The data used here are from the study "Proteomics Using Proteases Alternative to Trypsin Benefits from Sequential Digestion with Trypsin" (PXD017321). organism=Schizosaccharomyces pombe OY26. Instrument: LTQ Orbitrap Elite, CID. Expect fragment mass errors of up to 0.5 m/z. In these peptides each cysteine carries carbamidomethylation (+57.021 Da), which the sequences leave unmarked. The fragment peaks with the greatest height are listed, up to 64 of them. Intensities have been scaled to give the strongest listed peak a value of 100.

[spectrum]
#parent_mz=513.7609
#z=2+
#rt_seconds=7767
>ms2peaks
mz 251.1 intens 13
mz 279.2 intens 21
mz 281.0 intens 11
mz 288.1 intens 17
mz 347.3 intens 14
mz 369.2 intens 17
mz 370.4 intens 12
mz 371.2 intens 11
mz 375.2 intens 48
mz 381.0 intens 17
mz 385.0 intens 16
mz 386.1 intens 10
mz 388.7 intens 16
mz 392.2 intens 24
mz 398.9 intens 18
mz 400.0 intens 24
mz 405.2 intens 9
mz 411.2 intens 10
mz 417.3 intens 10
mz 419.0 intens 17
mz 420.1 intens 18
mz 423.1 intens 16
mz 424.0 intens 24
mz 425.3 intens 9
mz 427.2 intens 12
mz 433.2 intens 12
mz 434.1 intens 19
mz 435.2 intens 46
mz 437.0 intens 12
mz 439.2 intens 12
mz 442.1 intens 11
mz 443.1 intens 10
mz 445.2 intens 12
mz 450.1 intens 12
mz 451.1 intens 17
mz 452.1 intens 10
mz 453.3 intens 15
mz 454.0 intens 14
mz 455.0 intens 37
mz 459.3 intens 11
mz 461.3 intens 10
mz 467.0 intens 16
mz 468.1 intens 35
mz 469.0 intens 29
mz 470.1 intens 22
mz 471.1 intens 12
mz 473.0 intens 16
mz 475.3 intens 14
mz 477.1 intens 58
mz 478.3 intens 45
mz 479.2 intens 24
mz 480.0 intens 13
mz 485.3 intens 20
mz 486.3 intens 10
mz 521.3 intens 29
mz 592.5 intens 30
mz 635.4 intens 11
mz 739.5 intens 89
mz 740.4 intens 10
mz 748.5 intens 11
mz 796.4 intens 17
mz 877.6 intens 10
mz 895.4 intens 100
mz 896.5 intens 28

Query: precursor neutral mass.
The calculation (m/z − 1.00728) × 2 returns 1025.507 Da.

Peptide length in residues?
A total of 9 residues.

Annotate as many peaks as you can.
a2 (251.1), b2 (279.2), y3 (288.1), b3 (392.2), y4 (435.2), b4 (521.3), b5 (592.5), y6 (635.4), b6 (739.5), b6 isotope (740.4), y7 (748.5), b7 (796.4), b8 (895.4), b8 isotope (896.5)

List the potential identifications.
DYLEAFGVL - confident, 99%

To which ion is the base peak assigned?
m/z 895.4 is b8: the first 8 residues (DYLEAFGV), charge 1+.

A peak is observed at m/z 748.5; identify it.
The annotation at m/z 748.5 is y7, which stands for the last 7 residues (LEAFGVL), charge 1+.

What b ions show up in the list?
b2, b3, b4, b5, b6, b7 and b8.

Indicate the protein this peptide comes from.
Histidine--tRNA ligase, mitochondrial (hts1, O43011), residues 340 to 348.